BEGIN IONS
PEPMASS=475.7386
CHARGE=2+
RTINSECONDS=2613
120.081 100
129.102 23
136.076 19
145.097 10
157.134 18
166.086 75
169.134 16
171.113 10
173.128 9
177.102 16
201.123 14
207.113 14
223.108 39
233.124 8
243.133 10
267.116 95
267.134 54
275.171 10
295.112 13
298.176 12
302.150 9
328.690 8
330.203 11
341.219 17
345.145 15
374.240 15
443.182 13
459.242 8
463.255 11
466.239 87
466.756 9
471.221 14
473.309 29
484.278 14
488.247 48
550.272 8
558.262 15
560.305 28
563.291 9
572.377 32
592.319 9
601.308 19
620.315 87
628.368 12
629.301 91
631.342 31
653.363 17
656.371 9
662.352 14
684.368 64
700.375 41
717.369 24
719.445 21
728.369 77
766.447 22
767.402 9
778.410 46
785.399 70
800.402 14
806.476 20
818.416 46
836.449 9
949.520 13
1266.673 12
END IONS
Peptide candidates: {"RQDSAAVGF": 0.99}
Formula: C40H63N13O14; Calculated monoisotopic mass: 949.4617 Da; Precursor error: +0.9 ppm; Matched intensity: 26%; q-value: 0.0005; Source protein: Src substrate cortactin (CTTN, Q14247); Location: 279-287
Marked peaks: 166.086 (y1), 223.108 (y2), 558.262 (b5), 629.301 (b6), 728.369 (b7), 601.308 (a6), 700.375 (a7), 120.081 (Imm-F)
Likely interfering peptide: SGSFVVVQK/2 at m/z 475.77, with 275.171 (y2), 374.240 (y3), 473.309 (y4), 572.377 (y5), 719.445 (y6), 806.476 (y7)

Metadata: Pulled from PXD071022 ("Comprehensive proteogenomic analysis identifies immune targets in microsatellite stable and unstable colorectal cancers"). Organism(s): Homo sapiens. The sample: material: primary tumor tissue (colon); clinical group: gastrointestinal stromal tumor; extract: HLA class I peptides (W6/32 immunoprecipitation). A protease was not used on the sample before the peptides were measured. Acquisition instrument: Orbitrap Ascend.